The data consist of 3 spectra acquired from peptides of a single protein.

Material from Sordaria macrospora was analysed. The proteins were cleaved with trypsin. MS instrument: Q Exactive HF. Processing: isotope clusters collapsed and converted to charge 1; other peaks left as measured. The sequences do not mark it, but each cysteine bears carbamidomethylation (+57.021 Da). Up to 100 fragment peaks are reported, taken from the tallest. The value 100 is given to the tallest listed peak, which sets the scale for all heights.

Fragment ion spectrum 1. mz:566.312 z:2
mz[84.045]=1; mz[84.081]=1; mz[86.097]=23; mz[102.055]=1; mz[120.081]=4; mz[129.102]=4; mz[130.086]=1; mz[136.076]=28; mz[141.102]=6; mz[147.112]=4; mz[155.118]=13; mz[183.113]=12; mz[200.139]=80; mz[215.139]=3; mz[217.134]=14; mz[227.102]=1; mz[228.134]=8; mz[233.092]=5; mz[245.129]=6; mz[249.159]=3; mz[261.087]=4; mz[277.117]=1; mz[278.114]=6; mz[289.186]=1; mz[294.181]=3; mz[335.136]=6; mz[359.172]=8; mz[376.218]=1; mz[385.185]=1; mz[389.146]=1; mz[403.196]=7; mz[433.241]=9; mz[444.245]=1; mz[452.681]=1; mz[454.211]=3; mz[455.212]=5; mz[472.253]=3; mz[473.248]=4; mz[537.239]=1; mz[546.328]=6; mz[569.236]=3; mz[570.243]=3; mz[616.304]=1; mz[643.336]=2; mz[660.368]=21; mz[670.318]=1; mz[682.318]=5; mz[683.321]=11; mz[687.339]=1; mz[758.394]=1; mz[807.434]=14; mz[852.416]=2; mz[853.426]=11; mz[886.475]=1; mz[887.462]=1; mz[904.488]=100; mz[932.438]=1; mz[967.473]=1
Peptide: NIPFNLGSAAK
Estimated confidence: 99%
Assignments:
84.08 imm K-NH3
86.10 imm L/I
120.08 imm F
129.10 y1-H2O
130.09 y1-NH3
147.11 y1
200.14 a2
217.13 int. PF-CO
228.13 b2
245.13 int. PF
289.19 y3
359.17 int. PFN
376.22 y4
433.24 y5
472.25 b4
546.33 y6
643.34 y7-NH3
660.37 y7
807.43 y8
886.48 y9-H2O
887.46 y9-NH3
904.49 y9

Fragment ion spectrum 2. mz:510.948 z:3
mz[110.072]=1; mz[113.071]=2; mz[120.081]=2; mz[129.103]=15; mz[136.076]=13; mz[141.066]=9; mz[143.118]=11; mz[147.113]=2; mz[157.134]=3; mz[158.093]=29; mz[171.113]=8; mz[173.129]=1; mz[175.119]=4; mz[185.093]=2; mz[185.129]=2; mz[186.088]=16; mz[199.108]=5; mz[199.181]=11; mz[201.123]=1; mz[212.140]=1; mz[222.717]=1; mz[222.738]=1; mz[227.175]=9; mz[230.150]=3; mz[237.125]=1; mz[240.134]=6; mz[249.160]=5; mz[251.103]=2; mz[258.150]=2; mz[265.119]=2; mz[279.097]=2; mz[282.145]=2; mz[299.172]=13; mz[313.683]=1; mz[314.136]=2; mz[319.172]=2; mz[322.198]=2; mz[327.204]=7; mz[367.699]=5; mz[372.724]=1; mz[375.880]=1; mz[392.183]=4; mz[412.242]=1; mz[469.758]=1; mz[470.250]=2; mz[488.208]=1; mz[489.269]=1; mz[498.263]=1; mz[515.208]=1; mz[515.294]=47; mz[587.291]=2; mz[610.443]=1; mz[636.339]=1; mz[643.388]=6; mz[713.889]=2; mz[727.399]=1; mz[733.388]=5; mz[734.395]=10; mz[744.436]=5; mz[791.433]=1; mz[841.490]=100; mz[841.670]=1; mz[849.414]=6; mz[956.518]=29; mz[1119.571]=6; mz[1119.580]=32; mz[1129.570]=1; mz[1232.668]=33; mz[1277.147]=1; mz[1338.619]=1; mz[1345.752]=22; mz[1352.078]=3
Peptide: NALLYDPTKPVGSR
Estimated confidence: 99%
Assignments:
136.08 imm Y
157.13 int. AL-CO
158.09 a2
171.11 int. PT-CO
175.12 y1
185.13 int. AL
186.09 b2
199.11 int. PT
199.18 int. LL-CO
212.14 int. TK-H2O
227.18 int. LL
230.15 int. TK
251.10 int. YD-CO
258.15 y5++
279.10 int. YD
282.15 b3-NH3
299.17 b3
313.68 y6-NH3++
314.14 int. DPT
319.17 y3
322.20 y6++
327.20 int. PTK
372.72 y7++
392.18 int. LYD
412.24 y8-H2O++
469.76 y9-H2O++
470.25 y9-NH3++
498.26 y5-NH3
515.29 y5
643.39 y6
744.44 y7
841.49 y8
956.52 y9
1119.58 y10
1232.67 y11
1345.75 y12

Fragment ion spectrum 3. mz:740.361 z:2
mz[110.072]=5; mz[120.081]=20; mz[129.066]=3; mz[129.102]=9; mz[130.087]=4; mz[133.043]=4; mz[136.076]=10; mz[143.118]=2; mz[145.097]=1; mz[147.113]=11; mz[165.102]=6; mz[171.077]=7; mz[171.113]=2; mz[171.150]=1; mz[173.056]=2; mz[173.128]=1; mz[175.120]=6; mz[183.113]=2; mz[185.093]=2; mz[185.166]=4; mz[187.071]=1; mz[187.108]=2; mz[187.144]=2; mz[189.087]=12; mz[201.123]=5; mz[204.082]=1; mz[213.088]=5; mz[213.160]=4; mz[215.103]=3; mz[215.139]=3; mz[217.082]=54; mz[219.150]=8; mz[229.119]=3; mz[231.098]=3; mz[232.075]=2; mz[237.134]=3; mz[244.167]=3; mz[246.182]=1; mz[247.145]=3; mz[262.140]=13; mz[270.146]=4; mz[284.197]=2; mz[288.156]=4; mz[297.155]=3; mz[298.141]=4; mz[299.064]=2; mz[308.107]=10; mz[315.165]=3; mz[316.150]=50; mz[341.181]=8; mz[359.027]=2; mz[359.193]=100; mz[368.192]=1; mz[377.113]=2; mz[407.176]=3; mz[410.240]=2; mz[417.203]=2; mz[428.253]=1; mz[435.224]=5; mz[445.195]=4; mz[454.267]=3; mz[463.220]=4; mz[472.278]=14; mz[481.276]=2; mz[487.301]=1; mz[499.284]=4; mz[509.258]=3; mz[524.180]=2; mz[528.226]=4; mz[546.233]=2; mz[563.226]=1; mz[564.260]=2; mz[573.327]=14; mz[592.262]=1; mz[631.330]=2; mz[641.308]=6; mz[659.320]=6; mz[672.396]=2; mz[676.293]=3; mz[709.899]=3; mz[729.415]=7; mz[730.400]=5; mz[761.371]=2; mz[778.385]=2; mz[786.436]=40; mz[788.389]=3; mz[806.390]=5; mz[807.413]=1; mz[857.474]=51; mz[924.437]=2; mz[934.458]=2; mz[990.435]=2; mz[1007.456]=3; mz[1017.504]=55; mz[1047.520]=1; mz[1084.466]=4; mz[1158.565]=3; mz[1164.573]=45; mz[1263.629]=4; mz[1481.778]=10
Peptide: TDVFCAGGVTLPDK
Estimated confidence: 99%
Assignments:
120.08 imm F
129.07 int. AG
129.10 y1-H2O
130.09 y1-NH3
133.04 imm C(cam)
147.11 y1
173.13 int. VT-CO
183.11 int. VT-H2O
185.09 int. PD-CO
187.11 int. DV-CO
187.14 int. TL-CO
189.09 a2
201.12 int. VT
204.08 int. CA-CO
213.09 int. PD
215.10 int. DV
215.14 int. TL
217.08 b2
219.15 int. VF-CO
232.08 int. CA
247.15 int. VF
262.14 y2
288.16 a3
298.14 b3-H2O
308.11 int. FC
315.17 int. GGVT
316.15 b3
341.18 y3-H2O
359.19 y3
407.18 int. VFC
435.22 a4
454.27 y4-H2O
463.22 b4
472.28 y4
509.26 y10++
573.33 y5
672.40 y6
729.42 y7
786.44 y8
857.47 y9
990.44 b10-H2O
1017.50 y10
1164.57 y11

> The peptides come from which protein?
WSC domain-containing protein (SMACR_04850, A0A8S8ZXU5).

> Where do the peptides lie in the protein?
TDVFCAGGVTLPDK (457-470), NALLYDPTKPVGSR (708-721), NIPFNLGSAAK (794-804).

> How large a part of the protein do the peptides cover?
Coverage = 39/895 residues = 4%.